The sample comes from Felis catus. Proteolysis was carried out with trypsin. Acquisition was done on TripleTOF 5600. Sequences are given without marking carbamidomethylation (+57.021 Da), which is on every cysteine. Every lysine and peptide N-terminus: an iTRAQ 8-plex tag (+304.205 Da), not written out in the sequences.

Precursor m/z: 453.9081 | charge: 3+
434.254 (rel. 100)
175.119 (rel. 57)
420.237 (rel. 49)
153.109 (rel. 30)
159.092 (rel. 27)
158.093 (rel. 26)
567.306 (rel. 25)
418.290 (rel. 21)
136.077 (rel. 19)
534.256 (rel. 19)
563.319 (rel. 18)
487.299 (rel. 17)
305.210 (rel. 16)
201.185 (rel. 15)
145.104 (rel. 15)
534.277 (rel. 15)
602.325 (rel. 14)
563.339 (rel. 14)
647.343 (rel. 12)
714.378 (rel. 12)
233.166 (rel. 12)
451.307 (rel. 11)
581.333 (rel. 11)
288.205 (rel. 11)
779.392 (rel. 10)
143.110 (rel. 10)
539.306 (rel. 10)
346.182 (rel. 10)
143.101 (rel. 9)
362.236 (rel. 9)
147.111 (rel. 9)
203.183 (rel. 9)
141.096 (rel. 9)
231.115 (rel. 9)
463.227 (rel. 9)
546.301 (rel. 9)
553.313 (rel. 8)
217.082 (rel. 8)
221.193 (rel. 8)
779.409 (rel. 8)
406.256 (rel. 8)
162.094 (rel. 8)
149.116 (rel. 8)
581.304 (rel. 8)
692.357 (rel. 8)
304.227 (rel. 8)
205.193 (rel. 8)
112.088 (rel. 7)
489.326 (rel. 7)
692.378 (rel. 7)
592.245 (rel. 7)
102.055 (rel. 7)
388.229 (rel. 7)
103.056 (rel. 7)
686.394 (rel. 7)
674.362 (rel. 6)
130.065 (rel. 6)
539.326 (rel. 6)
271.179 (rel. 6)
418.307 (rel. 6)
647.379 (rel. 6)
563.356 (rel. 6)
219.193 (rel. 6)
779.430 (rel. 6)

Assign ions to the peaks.
- imm E, 102.055
- imm R-17, 112.088
- y1-17, 158.093
- y1, 175.119
- y2-17, 271.179
- y2, 288.205
- a1, 406.256
- b1, 434.254
- y4-17, 546.301
- b2-18, 563.319
- y4, 563.339
- b2, 581.333
- y5-18, 674.362
- y5, 692.378
- b4-18, 779.392
- y6, 779.409

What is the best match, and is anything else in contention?
  EFSEQFIR | high, 99%

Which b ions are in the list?
b1 and b2.

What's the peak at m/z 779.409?
The peak at m/z 779.409 is y6: the last 6 residues (SEQFIR), charge 1+.

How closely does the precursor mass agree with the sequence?
That is an error of -8.3 ppm, since the calculated m/z is 453.9118.

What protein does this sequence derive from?
VWFA domain-containing protein (COL21A1, A0ABI7WW62), residues 787 to 794.